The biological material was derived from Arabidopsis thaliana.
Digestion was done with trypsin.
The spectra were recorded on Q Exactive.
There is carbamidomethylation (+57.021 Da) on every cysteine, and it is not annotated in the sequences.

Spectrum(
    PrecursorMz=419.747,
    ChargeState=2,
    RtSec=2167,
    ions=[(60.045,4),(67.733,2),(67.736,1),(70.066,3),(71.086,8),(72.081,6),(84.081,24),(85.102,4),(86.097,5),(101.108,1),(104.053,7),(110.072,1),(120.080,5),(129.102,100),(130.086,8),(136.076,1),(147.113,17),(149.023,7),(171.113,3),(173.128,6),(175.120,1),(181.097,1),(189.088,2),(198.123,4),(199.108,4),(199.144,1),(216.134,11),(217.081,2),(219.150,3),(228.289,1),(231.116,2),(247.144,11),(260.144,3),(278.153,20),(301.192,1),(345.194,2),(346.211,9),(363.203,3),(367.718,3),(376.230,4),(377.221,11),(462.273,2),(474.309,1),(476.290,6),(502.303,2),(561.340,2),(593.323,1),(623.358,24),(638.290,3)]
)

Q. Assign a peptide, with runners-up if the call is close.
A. SKFVVMK, probability 0.99

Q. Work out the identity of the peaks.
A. 147.113 [y1], 278.153 [y2], 377.221 [y3], 476.290 [y4], 623.358 [y5], 376.230 [y6++], 216.134 [b2], 363.203 [b3], 462.273 [b4], 561.340 [b5], 129.102 [y1-H2O], 130.086 [y1-NH3], 260.144 [y2-H2O], 367.718 [y6-NH3++], 198.123 [b2-H2O], 199.108 [b2-NH3], 345.194 [b3-H2O], 60.045 [a1], 199.144 [internal-VV], 219.150 [internal-FV-CO], 231.116 [internal-VM], 247.144 [internal-FV], 346.211 [internal-FVV], 474.309 [internal-KFVV], 72.081 [Imm-V], 84.081 [Imm-K-NH3], 101.108 [Imm-K], 104.053 [Imm-M], 120.080 [Imm-F]

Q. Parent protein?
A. Prohibitin-3, mitochondrial (PHB3, O04331), residues 201 to 207 (other genes whose proteins hold it: 2).